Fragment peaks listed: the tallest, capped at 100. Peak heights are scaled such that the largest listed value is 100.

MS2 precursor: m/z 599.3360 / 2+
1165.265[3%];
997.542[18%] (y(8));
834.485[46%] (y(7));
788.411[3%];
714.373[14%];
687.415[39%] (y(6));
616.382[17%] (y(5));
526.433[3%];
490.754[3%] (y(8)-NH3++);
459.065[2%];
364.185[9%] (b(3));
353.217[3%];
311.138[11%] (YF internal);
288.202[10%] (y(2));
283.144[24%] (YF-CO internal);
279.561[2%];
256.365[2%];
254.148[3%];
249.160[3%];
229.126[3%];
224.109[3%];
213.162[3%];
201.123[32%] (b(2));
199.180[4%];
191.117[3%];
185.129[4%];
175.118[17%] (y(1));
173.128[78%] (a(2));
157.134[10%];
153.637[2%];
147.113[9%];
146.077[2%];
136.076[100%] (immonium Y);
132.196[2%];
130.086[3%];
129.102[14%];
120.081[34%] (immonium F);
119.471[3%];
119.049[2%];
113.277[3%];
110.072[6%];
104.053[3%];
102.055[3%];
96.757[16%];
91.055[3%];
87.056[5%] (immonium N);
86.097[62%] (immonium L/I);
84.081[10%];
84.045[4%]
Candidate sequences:
1. SLYFANTLIR (99%)
Modifications: none
Formula: C56H88N14O15
Mass error: +1.7 ppm
Matched intensity: 77%
Backbone bonds with an ion: 6 of 9
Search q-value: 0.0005

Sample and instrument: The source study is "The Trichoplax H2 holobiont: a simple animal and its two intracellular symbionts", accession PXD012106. Sampled organism(s): Trichoplax sp. H2. Conditions of this sample: material: whole animals. Protein cleavage by trypsin. Instrument and fragmentation method: Q Exactive, HCD.